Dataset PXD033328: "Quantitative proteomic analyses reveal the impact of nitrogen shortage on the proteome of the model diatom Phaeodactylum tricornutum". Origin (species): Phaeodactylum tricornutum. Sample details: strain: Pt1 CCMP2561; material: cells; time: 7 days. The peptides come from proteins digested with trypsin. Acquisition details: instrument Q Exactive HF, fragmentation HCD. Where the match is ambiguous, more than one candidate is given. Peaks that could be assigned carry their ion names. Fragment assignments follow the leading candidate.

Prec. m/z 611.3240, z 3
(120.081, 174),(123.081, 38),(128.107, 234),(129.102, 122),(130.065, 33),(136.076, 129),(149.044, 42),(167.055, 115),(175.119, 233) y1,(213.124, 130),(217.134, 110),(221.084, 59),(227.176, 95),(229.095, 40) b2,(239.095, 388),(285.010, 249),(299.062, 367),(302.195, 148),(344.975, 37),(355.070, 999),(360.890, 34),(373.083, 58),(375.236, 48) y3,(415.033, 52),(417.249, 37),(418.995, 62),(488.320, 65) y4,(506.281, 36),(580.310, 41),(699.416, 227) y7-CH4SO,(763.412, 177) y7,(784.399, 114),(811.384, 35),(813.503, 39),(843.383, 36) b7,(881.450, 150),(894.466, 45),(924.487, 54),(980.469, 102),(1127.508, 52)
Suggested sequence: NNLKEDELIGAM[Oxidation]IISR (0.90)
PTMs: oxidation on M12
Formula: C77H134N22O27S
Calculated monoisotopic mass: 1830.9509 Da
Precursor error: -0.4 ppm
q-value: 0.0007
Protein: Chaperonin GroEL, chloroplastic (groEL, A0T0H6)
Position in protein: 432-447
Measured neutral mass: 1830.950 Da